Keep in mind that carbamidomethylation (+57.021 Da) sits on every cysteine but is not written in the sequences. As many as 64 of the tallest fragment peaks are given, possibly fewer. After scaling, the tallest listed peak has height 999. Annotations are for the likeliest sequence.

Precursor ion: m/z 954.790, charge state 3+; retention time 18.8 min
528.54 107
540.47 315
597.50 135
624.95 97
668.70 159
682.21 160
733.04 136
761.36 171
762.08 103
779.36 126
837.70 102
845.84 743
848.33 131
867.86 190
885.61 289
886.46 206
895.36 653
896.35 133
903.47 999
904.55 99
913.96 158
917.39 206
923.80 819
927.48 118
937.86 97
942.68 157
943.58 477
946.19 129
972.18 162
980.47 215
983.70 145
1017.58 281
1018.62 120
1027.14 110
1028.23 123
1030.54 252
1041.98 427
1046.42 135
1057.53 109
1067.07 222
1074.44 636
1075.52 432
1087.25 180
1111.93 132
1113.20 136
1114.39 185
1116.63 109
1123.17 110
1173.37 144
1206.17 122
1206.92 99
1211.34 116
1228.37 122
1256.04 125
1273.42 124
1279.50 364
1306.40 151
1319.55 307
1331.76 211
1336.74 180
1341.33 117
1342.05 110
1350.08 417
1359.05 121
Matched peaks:
- 903.47: y9
- 1017.58: y10 +N
- 1074.44: y11 +G
- 1336.74: y13 +YV
- 733.04: y14 2+ +Q
- 761.36: y15 2+ +G
- 867.86: y17 2+ +VL
- 917.39: y18 2+ +V
- 1030.54: b9
- 845.84: b15 2+
- 895.36: b16 2+ +V
- 923.80: b17 2+ +G
- 980.47: b18 2+ +N
- 1057.53: y11-NH3 or y21-H2O 2+
- 904.55: y9 iso1
- 1018.62: y10 iso1
- 1075.52: y11 iso1
Putative peptide: CISE(+14.02)VQANNVVLGQYVGNPDGEGEATK, probability 0.35

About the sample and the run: Organism: Homo sapiens. Recorded for this sample: strain: HEK293T; material: Flag-immunopurified G6PD from cells; genotype: G6PD site-specific acetyl-lysine K432; extract: in-gel trypsin digest of G6PD band. The digest was prepared with trypsin. These are CID spectra acquired on LTQ Orbitrap. Fragment tolerance: 0.5 m/z.